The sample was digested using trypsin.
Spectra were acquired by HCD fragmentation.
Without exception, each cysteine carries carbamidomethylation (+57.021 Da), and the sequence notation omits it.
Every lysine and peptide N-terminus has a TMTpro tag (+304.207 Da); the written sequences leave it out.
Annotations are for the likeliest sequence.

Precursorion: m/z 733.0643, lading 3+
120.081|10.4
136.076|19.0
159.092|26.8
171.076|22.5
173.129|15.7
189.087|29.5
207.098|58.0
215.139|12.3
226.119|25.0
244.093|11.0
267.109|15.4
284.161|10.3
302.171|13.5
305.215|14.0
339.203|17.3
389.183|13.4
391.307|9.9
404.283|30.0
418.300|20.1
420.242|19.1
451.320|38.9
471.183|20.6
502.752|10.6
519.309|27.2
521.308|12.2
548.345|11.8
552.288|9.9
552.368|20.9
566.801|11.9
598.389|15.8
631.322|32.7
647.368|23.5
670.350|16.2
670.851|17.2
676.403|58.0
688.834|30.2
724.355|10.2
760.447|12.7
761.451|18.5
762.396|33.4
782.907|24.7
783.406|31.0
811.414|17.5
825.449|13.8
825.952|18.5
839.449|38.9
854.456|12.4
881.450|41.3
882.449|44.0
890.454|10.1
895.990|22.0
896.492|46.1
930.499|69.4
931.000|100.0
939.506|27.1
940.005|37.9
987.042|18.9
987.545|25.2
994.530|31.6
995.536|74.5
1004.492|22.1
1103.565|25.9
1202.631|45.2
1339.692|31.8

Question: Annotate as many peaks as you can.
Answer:
mz,ion
189.087,y2-18
207.098,y2
215.139,int(LT)
226.119,int(PQ)
244.093,int(DQ)
302.171,y3-18
305.215,intact tag
339.203,int(PQL)
404.283,b1
519.309,b2
647.368,b3
670.350,b9^2
670.851,b9^2+i
762.396,b4
782.907,b11^2
783.406,b11^2+i
839.449,b12^2
890.454,b5
895.990,b13^2
896.492,b13^2+i
930.499,b14-18^2
931.000,b14-17^2
939.506,b14^2
940.005,b14^2+i
987.042,b15-18^2
987.545,b15-18^2+i
1004.492,b6
1103.565,b7
1202.631,b8
1339.692,b9

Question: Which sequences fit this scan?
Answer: VDQDQNVVHPQLLSLTS (0.99)